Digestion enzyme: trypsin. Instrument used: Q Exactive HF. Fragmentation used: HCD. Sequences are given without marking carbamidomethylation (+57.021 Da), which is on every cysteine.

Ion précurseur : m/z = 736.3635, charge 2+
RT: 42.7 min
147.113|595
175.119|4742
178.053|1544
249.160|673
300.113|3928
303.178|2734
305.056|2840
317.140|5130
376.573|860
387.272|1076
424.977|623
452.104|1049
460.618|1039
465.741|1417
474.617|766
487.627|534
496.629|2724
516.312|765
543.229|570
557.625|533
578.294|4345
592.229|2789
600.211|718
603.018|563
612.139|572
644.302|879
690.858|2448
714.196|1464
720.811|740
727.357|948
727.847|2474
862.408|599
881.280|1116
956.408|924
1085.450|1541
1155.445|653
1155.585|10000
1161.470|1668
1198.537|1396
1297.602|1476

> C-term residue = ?
The residue is arginine (R).

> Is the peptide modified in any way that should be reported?
Modifications to report: none.

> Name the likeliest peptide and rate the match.
CRPPVGCEELVR [high]

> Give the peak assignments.
y1 = 175.12; b2-NH3 = 300.11; b2 = 317.14; y3 = 387.27; y4 = 516.31; b9++ = 543.23; y10++ = 578.29; parent-H2O++ = 727.36; parent-NH3++ = 727.85; y7 = 862.41; b8 = 956.41; b9 = 1085.45; y10 = 1155.59; b10 = 1198.54; b11 = 1297.60

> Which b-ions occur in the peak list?
b2, b8, b9, b10 and b11.

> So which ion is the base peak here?
m/z 1155.585, ion y10, the last 10 residues (PPVGCEELVR), charge 1+.

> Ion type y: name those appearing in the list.
y1, y3, y4, y7 and y10.

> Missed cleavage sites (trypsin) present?
Count: 0.